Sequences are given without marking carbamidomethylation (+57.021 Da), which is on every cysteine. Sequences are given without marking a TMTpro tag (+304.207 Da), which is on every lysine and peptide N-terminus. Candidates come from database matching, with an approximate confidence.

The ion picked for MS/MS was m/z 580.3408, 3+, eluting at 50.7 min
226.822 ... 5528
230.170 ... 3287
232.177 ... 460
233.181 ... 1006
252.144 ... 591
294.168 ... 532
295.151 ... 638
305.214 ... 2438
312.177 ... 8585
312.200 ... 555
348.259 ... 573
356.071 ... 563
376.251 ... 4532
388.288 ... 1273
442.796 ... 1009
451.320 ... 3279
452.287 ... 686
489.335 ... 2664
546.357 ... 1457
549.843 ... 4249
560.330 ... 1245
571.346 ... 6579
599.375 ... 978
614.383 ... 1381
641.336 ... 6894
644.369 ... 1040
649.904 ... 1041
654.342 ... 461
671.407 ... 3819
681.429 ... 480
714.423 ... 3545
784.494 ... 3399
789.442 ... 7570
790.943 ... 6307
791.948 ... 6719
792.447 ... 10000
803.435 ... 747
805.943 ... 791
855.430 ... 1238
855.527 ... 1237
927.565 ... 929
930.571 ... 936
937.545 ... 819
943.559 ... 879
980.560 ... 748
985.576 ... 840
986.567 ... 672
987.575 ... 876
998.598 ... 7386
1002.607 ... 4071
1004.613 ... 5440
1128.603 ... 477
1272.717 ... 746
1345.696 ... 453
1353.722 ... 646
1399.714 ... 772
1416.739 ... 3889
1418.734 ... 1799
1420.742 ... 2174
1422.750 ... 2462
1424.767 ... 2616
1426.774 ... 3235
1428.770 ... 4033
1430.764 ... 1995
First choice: FKVDVTEHR
Probability correct: 0.99
Chemical formula: C66[13C]14H129N17[15N]4O21
Calculated monoisotopic mass: 1738.0023 Da
Mass error: -1.0 ppm
Matched intensity: 21%
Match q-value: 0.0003
Protein match: Putative methylmalonyl-CoA decarboxylase, gamma-subunit (Bd3862, Q6MGR2)
Protein positions: 12-20
What each peak is: y2-H2O = 294.168, y2-NH3 = 295.151, tag ion = 305.214, y2 = 312.177, b2++ = 442.796, b1 = 452.287, b4++ = 549.843, b5++ = 599.375, y5 = 641.336, y8++ = 644.369, b6++ = 649.904, b7++ = 714.423, y7 = 855.430

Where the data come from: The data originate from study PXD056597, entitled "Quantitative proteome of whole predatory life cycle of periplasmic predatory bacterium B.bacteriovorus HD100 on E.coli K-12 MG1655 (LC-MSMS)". Derived from Bdellovibrio bacteriovorus HD100. Recorded for this sample: strain: HD100 and K-12 MG1655; material: cell pellet; genotype: wild type; medium: Ca/HEPES buffer. Digestion enzyme: trypsin. Source instrument: Orbitrap Fusion Lumos.